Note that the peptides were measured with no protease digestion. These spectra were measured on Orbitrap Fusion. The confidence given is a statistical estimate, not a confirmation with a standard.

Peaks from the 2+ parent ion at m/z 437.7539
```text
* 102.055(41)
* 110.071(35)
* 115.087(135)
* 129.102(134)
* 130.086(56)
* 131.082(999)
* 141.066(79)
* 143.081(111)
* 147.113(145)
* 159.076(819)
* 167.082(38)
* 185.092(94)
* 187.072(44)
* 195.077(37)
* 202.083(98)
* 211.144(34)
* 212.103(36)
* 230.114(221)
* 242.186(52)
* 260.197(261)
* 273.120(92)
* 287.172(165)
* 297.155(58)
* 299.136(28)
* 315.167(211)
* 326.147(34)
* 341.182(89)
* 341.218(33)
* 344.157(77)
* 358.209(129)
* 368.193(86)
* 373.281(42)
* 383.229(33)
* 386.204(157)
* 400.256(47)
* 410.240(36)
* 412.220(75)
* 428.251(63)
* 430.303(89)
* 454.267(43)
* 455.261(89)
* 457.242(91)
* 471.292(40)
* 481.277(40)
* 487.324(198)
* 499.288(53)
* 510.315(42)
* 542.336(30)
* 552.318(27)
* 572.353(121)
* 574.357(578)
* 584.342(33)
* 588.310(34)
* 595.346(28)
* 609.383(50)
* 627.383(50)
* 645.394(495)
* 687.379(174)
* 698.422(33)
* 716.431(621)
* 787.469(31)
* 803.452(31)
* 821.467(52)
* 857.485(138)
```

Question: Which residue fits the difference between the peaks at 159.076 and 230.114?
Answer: With a residue mass of 71.037, alanine (A) matches the gap of 71.038.

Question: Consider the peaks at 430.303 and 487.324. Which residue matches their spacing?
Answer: The observed gap, 57.021, agrees with the residue mass of glycine (G), 57.021.

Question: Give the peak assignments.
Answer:
147.113	y(1)
260.197	y(2)
373.281	y(3)
430.303	y(4)
487.324	y(5)
574.357	y(6)
645.394	y(7)
716.431	y(8)
787.469	y(9)
159.076	b(2)
230.114	b(3)
129.102	y(1)-18
130.086	y(1)-17
242.186	y(2)-18
627.383	y(7)-18
698.422	y(8)-18
141.066	b(2)-18
212.103	b(3)-18
131.082	a(2)
115.087	AA-28 internal
143.081	AA internal
202.083	SGG internal
273.120	ASGG internal
315.167	SGGL internal
341.218	GGLL internal

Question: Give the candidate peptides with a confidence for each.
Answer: SAAASGGLLK (prob. 0.99)

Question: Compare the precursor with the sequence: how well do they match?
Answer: The m/z calculates to 437.7533, so the error is +1.4 ppm.

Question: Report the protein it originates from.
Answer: Deubiquitinating protein VCPIP1 (VCPIP1, Q96JH7), residues 29 to 38.

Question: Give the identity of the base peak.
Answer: The peak at m/z 131.082 comes from a(2), that is, the first 2 residues (SA), charge 1+, minus CO.

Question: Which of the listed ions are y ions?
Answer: y1, y2, y3, y4, y5, y6, y7, y8 and y9.